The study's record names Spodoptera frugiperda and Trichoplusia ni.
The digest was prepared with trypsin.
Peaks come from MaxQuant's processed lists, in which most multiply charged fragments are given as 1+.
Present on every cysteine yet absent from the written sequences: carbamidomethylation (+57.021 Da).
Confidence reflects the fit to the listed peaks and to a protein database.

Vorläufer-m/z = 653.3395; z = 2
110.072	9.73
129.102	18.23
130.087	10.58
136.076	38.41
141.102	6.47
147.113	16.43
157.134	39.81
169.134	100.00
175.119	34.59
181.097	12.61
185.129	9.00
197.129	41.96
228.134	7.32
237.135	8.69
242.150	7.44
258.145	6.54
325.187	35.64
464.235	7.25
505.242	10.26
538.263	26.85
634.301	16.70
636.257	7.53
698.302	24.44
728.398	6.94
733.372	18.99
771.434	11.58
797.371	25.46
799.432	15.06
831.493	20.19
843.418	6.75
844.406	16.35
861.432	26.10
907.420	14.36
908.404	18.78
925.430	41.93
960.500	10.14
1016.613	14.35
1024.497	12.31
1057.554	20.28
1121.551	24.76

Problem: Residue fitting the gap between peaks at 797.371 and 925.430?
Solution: A residue mass of 128.059, that of glutamine (Q), matches the observed gap of 128.059.

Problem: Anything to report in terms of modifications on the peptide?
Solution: Yes (oxidation on M8).

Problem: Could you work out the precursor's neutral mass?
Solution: 1304.664 Da, calculated as (m/z − 1.00728) × 2.

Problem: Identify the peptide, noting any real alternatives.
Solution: AIPVQVSM[Oxidation]TSEK
Match probability: 99%
Not ruled out: -

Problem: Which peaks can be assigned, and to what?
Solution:
925.430 → y8
157.134 → a2
325.187 → internal PVQ
861.432 → y8-CH4SO
797.371 → y7
1121.551 → y10
698.302 → y6
1057.554 → y10-CH4SO
733.372 → y7-CH4SO
908.404 → y8-NH3
129.102 → y1-H2O
634.301 → y6-CH4SO
147.113 → y1
907.420 → y8-H2O
1024.497 → y9
130.087 → y1-NH3
960.500 → y9-CH4SO
185.129 → b2
464.235 → y4
258.145 → y2-H2O

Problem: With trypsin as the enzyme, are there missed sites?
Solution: It has none.

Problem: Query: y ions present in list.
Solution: y1, y4, y6, y7, y8, y9 and y10.

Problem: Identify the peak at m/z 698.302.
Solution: For m/z 698.302, the assignment is y6: the last 6 residues (SMTSEK), charge 1+.